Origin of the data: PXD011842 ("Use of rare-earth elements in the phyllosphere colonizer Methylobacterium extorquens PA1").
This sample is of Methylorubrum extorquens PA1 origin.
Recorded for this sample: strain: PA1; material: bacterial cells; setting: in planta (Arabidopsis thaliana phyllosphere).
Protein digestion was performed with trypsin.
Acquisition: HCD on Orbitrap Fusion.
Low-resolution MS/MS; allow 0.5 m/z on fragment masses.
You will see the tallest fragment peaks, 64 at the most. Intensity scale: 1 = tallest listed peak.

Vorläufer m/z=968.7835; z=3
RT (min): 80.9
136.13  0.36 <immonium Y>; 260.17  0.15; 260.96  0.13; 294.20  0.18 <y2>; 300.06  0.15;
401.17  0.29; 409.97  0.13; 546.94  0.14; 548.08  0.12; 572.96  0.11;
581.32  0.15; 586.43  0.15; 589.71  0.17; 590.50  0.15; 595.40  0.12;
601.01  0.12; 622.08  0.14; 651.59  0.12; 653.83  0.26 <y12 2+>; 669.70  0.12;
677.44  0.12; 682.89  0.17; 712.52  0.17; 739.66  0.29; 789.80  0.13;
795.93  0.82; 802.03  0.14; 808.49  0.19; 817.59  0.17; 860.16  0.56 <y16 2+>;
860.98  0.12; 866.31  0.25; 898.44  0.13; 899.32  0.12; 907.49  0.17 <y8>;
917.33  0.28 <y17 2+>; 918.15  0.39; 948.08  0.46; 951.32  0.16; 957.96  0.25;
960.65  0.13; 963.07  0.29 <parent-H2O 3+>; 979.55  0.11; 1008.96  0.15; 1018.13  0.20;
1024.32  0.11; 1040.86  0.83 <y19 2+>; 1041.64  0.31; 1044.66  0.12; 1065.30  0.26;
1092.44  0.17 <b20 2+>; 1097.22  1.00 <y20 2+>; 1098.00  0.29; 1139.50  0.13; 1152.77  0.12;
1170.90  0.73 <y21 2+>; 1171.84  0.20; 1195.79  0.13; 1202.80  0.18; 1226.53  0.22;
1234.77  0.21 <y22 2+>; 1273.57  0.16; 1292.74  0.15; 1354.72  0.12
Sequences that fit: {"ASYDQFLM(ox)VDEPEGGRADEGLQSVFK": "fairly confident"}
Mods: oxidation on M8; Molecular formula: C126H190N32O45S; Calculated monoisotopic mass: 2903.3284 Da; Precursor error: +0.1 ppm; Share of listed intensity explained: 34%; Bonds covered: 10 of 25; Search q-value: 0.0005; Protein match: DNA-directed RNA polymerase subunit beta (rpoB, A9W8N8); Protein positions: 33-58; Protein's organism: Methylorubrum extorquens; Order not shown by the fragments: A1-D4, M8-V9, E11-G14, G15-D18, E19-G20, L21-V24, F25-K26